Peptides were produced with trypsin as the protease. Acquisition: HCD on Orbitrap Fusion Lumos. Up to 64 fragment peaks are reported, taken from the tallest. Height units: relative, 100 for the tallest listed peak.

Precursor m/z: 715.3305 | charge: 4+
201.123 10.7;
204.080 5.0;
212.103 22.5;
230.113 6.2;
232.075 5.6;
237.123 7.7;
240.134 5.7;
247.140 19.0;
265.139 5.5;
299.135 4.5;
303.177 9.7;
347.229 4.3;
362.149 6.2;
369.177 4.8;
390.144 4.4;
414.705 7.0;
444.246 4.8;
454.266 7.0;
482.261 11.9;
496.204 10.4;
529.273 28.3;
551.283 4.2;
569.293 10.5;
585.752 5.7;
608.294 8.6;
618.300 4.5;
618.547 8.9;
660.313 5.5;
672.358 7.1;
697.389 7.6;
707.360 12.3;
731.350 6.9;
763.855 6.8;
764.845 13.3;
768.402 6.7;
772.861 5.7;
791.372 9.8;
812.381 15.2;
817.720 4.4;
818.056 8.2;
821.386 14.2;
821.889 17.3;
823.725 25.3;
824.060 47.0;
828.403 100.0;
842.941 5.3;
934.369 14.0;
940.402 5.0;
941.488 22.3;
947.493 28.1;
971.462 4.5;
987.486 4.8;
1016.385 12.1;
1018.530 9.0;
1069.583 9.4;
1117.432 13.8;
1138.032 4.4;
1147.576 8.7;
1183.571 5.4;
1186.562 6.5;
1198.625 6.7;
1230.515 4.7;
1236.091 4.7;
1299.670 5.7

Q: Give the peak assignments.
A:
* 303.177 = y3 +GAR
* 529.273 = y5 +PE
* 265.139 = y5²⁺
* 660.313 = y6 +M
* 731.350 = y7 +A
* 828.403 = y8 +P
* 414.705 = y8²⁺
* 941.488 = y9 +L
* 1069.583 = y10 +K
* 1198.625 = y11 +E
* 1299.670 = y12 +T
* 768.402 = y14²⁺ +VH
* 987.486 = y17²⁺ +HWD
* 1138.032 = y20²⁺ +ADD
* 1186.562 = y21²⁺ +P
* 791.372 = y21³⁺
* 823.725 = y22³⁺ +P
* 230.113 = b3 +ASA
* 390.144 = b4 +C[Carbamidomethyl]
* 212.103 = b3-H2O
* 362.149 = a4
* 204.080 = internal AC[Carbamidomethyl]-CO
* 232.075 = internal AC[Carbamidomethyl]
* 496.204 = internal PPADD
* 824.060 = y22³⁺ M+1

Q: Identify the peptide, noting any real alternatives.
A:
* ASAC[Carbamidomethyl]PPADDHWDVHTEKLPAMPEGAR	99%